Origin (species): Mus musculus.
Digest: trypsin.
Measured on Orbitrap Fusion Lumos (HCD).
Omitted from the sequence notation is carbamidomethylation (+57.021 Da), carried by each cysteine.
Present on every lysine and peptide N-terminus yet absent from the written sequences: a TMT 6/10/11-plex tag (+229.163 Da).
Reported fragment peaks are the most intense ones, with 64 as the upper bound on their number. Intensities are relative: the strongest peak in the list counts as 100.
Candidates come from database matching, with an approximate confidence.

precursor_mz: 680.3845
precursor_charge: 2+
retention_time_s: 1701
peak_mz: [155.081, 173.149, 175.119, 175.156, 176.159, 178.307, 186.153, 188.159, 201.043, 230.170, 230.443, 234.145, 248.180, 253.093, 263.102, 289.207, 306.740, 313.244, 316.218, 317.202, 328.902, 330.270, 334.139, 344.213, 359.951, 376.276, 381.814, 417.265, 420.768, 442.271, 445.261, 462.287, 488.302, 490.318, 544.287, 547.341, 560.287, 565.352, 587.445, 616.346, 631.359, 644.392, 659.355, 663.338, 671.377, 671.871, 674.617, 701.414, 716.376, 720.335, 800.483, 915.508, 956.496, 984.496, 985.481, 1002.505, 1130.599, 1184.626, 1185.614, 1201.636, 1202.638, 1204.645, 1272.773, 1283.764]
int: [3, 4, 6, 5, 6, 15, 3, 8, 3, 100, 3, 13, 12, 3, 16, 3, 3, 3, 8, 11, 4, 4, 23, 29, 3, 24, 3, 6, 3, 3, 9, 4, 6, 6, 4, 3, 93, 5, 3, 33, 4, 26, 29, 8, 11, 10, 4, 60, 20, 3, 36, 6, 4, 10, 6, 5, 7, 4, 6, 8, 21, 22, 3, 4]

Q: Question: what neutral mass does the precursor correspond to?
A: From (m/z − 1.00728) × 2 we get 1358.754 Da.

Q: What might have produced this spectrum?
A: {"SQDVGPGNK": "confident, 99%"}

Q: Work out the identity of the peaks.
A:
155.081 int(GP)
230.170 cleaved tag
289.207 a1
317.202 b1
376.276 y1
417.265 a2
445.261 b2
490.318 y2
547.341 y3
560.287 b3
631.359 a4
644.392 y4
659.355 b4
671.377 prec-H2O^2+
671.871 prec-NH3^2+
701.414 y5
716.376 b5
800.483 y6
915.508 y7
956.496 a8
984.496 b8

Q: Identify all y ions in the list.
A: y1, y2, y3, y4, y5, y6 and y7.

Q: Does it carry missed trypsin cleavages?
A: No missed sites.

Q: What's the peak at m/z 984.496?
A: m/z 984.496 is assigned as b8, that is, the first 8 residues (SQDVGPGN), charge 1+.